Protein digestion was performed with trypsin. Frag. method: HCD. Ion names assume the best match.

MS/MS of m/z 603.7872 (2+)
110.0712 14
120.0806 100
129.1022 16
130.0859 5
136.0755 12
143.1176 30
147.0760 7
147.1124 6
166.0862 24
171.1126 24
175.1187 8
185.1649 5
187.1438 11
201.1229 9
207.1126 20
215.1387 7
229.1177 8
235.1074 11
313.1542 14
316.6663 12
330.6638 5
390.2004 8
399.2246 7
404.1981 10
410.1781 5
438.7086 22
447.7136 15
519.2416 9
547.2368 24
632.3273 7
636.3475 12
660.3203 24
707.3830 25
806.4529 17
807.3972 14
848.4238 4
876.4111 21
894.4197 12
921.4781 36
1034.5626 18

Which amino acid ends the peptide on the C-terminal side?
It is phenylalanine (F).

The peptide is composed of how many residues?
Residue count: 10.

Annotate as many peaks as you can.
110.0712 H immonium; 120.0806 F immonium; 166.0862 y1; 207.1126 internal-FS-CO; 235.1074 internal-FS; 313.1542 y2; 330.6638 b6^2+; 390.2004 y6-H2O^2+; 404.1981 b7^2+; 410.1781 b4; 438.7086 b8-H2O^2+; 447.7136 b8^2+; 519.2416 a5; 547.2368 b5; 632.3273 a6; 660.3203 b6; 876.4111 b8-H2O; 894.4197 b8

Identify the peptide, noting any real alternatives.
SGQHHIFSFF
Estimated confidence: very strong, 99%

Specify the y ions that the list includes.
y1 and y2.

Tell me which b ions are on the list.
b4, b5, b6, b7 and b8.